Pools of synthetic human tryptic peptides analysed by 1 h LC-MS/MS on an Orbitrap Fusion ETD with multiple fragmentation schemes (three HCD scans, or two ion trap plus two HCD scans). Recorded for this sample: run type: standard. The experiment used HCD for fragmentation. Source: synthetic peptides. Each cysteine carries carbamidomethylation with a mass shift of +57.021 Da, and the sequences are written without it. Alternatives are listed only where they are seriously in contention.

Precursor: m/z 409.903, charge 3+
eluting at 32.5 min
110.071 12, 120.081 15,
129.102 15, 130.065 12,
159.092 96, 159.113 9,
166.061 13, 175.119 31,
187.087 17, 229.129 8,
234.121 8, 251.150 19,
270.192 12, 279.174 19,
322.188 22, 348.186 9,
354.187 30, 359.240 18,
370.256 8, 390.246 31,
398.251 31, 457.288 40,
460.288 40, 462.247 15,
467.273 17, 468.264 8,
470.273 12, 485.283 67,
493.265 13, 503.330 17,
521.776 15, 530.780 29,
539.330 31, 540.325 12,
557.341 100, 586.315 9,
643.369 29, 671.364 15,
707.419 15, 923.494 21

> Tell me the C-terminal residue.
It is arginine (R).

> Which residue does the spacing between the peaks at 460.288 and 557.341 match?
The spacing of 97.053 matches proline (P), whose residue mass is 97.053.

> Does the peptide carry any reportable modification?
No, there is none to report.

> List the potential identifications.
1) RLQSWPTLAR - very strong, 99%

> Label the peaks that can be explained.
159.092 (imm. W), 175.119 (y1), 229.129 (y2-NH3), 270.192 (b2), 279.174 (y5++), 359.240 (y3), 370.256 (a3), 398.251 (b3), 457.288 (a4), 460.288 (y4), 467.273 (b4-H2O), 485.283 (b4), 539.330 (y5-H2O), 557.341 (y5), 643.369 (a5), 671.364 (b5)